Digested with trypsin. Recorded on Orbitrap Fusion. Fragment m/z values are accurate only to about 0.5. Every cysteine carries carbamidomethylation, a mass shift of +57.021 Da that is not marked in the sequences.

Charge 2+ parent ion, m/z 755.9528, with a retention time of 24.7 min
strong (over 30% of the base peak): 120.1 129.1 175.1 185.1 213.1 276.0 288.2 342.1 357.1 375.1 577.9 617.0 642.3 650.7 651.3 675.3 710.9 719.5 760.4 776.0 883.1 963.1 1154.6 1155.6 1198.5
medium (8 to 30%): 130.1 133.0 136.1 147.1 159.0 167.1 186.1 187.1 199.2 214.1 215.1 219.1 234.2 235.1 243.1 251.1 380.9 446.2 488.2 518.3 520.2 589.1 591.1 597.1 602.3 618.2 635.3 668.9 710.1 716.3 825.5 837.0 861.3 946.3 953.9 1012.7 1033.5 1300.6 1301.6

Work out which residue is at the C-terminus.
Lysine, written K.

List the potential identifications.
KIDPPVIIFVNQK [0.99]

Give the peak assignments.
357.1 b3+, 129.1 y1-H2O+, 1154.6 y10+, 577.9 y10++, 375.1 y6++, 1155.6 y10+ isotope, 120.1 Imm-F, 147.1 y1+, 635.3 y5+, 488.2 y4+, 861.3 y7+

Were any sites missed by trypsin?
Yes; the enzyme missed 1, after K1.

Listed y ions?
y1, y4, y5, y6, y7 and y10.

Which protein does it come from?
Probable ATP-dependent RNA helicase DDX23 (Dmel\CG10333, Q9VJ74, Drosophila melanogaster), residues 664 to 676 (not unique: other genes encoding it, 1).